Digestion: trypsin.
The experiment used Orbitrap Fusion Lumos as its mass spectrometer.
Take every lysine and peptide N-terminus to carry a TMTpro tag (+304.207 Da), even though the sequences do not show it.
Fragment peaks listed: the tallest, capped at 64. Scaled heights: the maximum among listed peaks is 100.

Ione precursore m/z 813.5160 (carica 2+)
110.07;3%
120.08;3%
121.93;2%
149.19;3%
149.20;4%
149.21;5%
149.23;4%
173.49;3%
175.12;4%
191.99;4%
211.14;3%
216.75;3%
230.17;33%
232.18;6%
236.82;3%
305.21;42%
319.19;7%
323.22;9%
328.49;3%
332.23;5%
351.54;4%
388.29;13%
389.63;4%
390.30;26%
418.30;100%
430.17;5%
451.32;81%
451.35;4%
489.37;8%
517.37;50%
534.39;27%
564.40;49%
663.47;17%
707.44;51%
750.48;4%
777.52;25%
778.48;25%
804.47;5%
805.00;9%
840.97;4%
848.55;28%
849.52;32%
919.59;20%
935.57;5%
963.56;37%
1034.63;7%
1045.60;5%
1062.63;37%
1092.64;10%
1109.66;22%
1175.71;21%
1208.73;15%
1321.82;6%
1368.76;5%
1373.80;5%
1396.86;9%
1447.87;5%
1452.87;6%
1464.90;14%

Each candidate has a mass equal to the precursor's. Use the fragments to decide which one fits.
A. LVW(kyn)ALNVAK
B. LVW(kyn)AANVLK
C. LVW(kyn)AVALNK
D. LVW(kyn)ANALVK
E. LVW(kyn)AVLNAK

LVW(kyn)AANVLK, listed as B.

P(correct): 0.90
Explained peaks: 451.32 [y1] | 564.40 [y2] | 663.47 [y3] | 777.52 [y4] | 848.55 [y5] | 919.59 [y6] | 1109.66 [y7] | 1208.73 [y8] | 418.30 [b1] | 517.37 [b2] | 707.44 [b3] | 778.48 [b4] | 849.52 [b5] | 963.56 [b6] | 1062.63 [b7] | 1175.71 [b8] | 1092.64 [y7-17] | 1045.60 [b7-17] | 390.30 [a1] | 489.37 [a2] | 750.48 [a4] | 935.57 [a6] | 1034.63 [a7] | 805.00 [parent-17^2] | 305.21 [intact tag]